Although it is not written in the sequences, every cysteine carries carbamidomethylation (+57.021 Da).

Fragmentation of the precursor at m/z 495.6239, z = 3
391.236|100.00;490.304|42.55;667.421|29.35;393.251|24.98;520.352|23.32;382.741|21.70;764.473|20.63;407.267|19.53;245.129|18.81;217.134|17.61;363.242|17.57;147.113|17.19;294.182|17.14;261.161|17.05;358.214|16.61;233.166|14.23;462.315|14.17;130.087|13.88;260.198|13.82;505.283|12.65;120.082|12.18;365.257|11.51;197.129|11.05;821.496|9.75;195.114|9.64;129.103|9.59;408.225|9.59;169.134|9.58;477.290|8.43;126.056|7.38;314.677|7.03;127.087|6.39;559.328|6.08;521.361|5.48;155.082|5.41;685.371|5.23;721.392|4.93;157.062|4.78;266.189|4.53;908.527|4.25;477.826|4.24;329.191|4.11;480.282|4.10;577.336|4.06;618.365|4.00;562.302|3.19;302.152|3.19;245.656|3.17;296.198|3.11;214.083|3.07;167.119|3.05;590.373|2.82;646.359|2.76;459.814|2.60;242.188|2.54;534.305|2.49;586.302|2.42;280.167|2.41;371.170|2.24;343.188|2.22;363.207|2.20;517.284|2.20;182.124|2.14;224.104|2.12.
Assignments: imm(F) at 120.08, int(GP-28) at 127.09, y(1)-18 at 129.10, y(1)-17 at 130.09, y(1) at 147.11, int(GP) at 155.08, a(2) at 167.12, int(PV-28) at 169.13, b(2) at 195.11, int(PV) at 197.13, int(PF-28) at 217.13, int(FL-28) at 233.17, y(2)-18 at 242.19, int(PF) at 245.13, y(2) at 260.20, int(FL) at 261.16, int(PPV) at 294.18, int(PVV) at 296.20, int(GPF) at 302.15, int(PFL) at 358.21, a(4) at 363.24, y(6)(2+) at 382.74, b(4) at 391.24, int(PPVV) at 393.25, y(3) at 407.27, int(PPVVS) at 480.28, b(5) at 490.30, int(PFLF) at 505.28, y(4) at 520.35, b(6)-18 at 559.33, b(6) at 577.34, int(PFLFI) at 618.37, b(7)-18 at 646.36, y(5) at 667.42, b(8) at 721.39, y(6) at 764.47, y(7) at 821.50, y(8) at 908.53
Peptide: PPPVVSSGPFLFIK
Confidence in the match: 0.99
PTMs: none | Chemical formula: C74H113N15O17 | Monoisotopic mass: 1483.8439 Da | Mass error: +4.0 ppm | Share of listed intensity explained: 83% | Bond coverage: 11 of 13 | Organism: Homo sapiens | Neutral mass: 1483.850 Da | Order taken from the database: P3-V4

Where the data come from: The specimen is from Homo sapiens. Fragmentation was done with HCD.